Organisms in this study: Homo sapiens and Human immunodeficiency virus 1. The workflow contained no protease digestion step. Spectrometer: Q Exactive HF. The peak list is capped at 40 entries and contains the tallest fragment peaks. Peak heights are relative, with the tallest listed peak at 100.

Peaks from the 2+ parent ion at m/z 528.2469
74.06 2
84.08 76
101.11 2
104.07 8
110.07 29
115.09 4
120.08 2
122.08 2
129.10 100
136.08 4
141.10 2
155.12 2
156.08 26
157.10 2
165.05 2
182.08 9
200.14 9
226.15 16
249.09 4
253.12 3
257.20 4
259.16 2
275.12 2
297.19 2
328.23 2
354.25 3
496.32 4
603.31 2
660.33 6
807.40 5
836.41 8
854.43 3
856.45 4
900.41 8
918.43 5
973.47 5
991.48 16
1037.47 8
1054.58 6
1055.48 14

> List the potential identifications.
M[Oxidation]TFGPRGHH (99%)

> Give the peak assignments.
74.06 -> Imm-T; 110.07 -> Imm-H; 120.08 -> Imm-F; 156.08 -> y1; 249.09 -> b2; 275.12 -> y2-H2O; 603.31 -> y5; 660.33 -> y6; 807.40 -> y7; 836.41 -> b8-CH4SO; 900.41 -> b8; 1055.48 -> parent